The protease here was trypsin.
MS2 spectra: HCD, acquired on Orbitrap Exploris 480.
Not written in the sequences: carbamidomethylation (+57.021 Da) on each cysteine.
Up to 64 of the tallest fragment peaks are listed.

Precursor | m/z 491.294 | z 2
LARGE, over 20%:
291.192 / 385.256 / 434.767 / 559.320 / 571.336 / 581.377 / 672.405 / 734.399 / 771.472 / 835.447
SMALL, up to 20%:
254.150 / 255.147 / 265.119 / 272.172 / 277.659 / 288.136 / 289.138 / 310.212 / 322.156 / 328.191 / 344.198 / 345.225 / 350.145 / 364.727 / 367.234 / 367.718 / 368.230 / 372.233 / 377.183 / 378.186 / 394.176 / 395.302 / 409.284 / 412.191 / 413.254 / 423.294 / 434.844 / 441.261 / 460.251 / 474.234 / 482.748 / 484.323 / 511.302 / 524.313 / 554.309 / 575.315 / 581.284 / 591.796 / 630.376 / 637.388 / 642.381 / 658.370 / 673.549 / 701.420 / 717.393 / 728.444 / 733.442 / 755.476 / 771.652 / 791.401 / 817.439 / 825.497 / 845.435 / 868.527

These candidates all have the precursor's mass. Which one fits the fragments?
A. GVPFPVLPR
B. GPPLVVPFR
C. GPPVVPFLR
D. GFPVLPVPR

Choose A, GVPFPVLPR. b and y ions matched: 10 for A, 0 for B, 0 for C and 3 for D.

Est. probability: 0.90
Fragment annotation: {"y5": 581.377, "y3": 385.256, "y5^2": 291.192, "y7": 825.497, "y3-NH3": 368.230, "y7^2": 413.254, "y6": 728.444, "y6^2": 364.727, "y4": 484.323, "b3": 254.150, "y2": 272.172, "y2-NH3": 255.147, "internal-VPF": 344.198}
Another precursor seems to contribute: LPVLVDLGR, 2+, precursor 491.31. Ions: b3 310.212, y3 345.225, b4 423.294, y4 460.251, y5 559.320, b6 637.388, y6 672.405, y7 771.472, y8 868.527